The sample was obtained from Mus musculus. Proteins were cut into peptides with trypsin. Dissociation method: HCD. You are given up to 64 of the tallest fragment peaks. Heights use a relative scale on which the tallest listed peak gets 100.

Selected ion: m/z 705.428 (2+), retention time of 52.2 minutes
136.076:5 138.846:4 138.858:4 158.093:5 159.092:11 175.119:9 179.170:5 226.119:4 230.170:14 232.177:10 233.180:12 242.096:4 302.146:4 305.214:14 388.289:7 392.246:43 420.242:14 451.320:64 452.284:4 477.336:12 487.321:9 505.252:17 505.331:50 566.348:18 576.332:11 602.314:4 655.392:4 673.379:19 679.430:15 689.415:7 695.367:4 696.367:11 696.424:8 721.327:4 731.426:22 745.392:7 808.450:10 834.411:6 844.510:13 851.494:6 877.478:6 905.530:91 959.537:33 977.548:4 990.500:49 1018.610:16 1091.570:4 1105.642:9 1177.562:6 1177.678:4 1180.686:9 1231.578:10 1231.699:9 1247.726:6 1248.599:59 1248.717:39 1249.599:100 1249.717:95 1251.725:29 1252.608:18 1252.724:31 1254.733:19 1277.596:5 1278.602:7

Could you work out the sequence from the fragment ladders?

The precursor at m/z 705.428, charge 2+, has a neutral mass of 1408.841 Da.

The y ions, taken from the C-terminus, build up from water plus a proton (19.018):
y1 451.320: +432.302 = K(+304.21)
y2 566.348: +115.028 = D
y3 679.430: +113.082 = L/I
y5 905.530: +226.100 = a gap that may be E + P (this step gives no order)
y6 1018.610: +113.080 = L/I
Last y ion to whole peptide (MH+): 391.24 = S with the terminal +304.21

b-ion series, N-terminus onward, starting at 1.007 (a proton):
b1 392.246: +391.239 = S with the terminal +304.21
b2 505.331: +113.085 = L/I
b4 731.426: +226.095 = a gap that may be E + P (this step gives no order)
b5 844.510: +113.084 = L/I
b6 959.537: +115.027 = D
Final b -> MH+ less water: 432.30 = K(+304.21)

What the steps support is [TMTpro]-SL<226.095>LDK[TMTpro]; they leave the rest open. L = Leu or Ile.

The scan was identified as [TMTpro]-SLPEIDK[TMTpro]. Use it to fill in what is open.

226.095 Da is PE, whose residues add up to 226.095.
Peptide mass: 1408.842 Da (calculated).

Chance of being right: 95%
Peak annotations: 905.53 [y5]; 451.32 [y1]; 505.33 [b2]; 392.25 [b1]; 959.54 [b6]; 731.43 [b4]; 566.35 [y2]; 1018.61 [y6]; 679.43 [y3]; 305.21 [intact tag]; 844.51 [b5]; 477.34 [a2]; 487.32 [b2-H2O]; 696.42 [prec-H2O(2+)]